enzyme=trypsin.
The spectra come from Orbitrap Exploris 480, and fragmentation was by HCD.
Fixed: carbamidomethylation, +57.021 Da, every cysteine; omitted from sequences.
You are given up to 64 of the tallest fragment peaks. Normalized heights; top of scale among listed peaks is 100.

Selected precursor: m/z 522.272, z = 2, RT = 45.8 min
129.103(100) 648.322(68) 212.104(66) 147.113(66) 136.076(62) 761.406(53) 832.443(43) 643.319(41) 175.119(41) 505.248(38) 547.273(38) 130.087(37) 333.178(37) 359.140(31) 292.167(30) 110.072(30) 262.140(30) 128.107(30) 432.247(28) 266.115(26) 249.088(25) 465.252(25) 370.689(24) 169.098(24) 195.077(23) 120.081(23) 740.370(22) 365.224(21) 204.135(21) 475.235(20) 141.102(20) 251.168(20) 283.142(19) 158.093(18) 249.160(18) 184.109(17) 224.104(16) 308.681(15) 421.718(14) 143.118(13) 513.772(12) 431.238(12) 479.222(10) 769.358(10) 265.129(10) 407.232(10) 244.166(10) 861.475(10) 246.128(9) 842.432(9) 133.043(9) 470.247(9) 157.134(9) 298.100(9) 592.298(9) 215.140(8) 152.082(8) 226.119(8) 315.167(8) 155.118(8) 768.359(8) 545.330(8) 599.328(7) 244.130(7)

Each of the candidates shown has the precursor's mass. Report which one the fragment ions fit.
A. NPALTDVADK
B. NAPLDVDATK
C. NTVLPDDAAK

Choice A (NPALTDVADK). The number of matched b and y ions is 11 for A, 5 for B and 3 for C.

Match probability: 0.99
Labelled peaks:
129.103,y1-H2O
648.322,y6
212.104,b2
147.113,y1
761.406,y7
832.443,y8
547.273,y5
130.087,y1-NH3
333.178,y3
262.140,y2
432.247,y4
266.115,b3-NH3
465.252,y9²⁺
195.077,b2-NH3
283.142,b3
184.109,a2
265.129,b3-H2O
315.167,y3-H2O
244.130,y2-H2O